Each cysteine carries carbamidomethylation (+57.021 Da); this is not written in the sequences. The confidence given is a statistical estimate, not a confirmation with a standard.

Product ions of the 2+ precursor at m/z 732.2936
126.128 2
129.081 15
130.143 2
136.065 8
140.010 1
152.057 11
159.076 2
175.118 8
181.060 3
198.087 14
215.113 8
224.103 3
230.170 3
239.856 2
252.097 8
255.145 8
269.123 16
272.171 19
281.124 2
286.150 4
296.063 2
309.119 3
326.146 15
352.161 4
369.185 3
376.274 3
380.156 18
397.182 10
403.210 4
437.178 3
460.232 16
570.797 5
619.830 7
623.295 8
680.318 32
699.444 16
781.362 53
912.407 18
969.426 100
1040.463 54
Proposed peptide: GAS(+79.97)QAGMTGYGMPR
Confidence: 99%
Runners-up: none
PTMs: phosphorylation on S3; Elemental formula: C56H91N18O22PS2; Calculated monoisotopic mass: 1462.5734 Da; Cleavages seen: 11 of 13; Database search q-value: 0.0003; Precursor neutral mass: 1462.573 Da; Stretches of unproven order: G1-S3
Ion assignments: 159.076 is internal-TG, 175.118 is y1, 198.087 is b3-H3PO4, 255.145 is y2-NH3, 272.171 is y2, 296.063 is b3, 326.146 is b4-H3PO4, 397.182 is b5-H3PO4, 403.210 is y3, 460.232 is y4, 623.295 is y5, 680.318 is y6, 781.362 is y7, 912.407 is y8, 969.426 is y9, 1040.463 is y10

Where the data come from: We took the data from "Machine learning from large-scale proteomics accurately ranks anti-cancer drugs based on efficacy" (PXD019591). Sample species: Homo sapiens. Sample conditions: material: cancer cell line. Protein cleavage by trypsin. Mass spectrometer: Q Exactive Plus.